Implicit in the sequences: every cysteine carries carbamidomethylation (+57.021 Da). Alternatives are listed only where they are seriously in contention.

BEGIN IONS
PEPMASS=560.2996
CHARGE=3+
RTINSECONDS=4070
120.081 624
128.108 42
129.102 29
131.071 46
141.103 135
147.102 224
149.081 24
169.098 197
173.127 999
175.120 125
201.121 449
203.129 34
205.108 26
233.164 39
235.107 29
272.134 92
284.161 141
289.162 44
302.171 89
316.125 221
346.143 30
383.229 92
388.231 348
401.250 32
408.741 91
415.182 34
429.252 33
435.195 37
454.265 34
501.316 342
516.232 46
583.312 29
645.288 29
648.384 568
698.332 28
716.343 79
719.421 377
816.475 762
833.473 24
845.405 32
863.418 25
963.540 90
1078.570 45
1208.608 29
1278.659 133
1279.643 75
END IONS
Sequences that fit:
- TVTVAEDFPAFIVNR, probability 99%
Modifications: none; Molecular formula: C77H119N19O23; Calculated mass: 1677.8726 Da; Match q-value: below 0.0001; Source protein: Hbd, 3-hydroxybutyryl-CoA dehydrogenase (hbd, Q57AT5); Order not shown by the fragments: T1-V2, A5-E6
Labelled peaks: 120.08 immonium F, 141.10 PA-CO internal, 169.10 PA internal, 173.13 a2+, 175.12 y1+, 201.12 b2+, 272.13 y2-NH3+, 284.16 b3-H2O+, 289.16 y2+, 302.17 b3+, 383.23 b4-H2O+, 388.23 y3+, 408.74 y7++, 415.18 VAED internal, 429.25 PAFI internal, 454.27 b5-H2O+, 501.32 y4+, 583.31 b6-H2O+, 648.38 y5+, 698.33 b7-H2O+, 716.34 b7+, 719.42 y6+, 816.48 y7+, 845.41 b8-H2O+, 863.42 b8+, 963.54 y8+, 1078.57 y9+, 1278.66 y11+

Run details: The sample was obtained from Brucella abortus. Experimental condition: strain: 104-M; material: cells. Protease used: trypsin. Mass spectrometer: Q Exactive.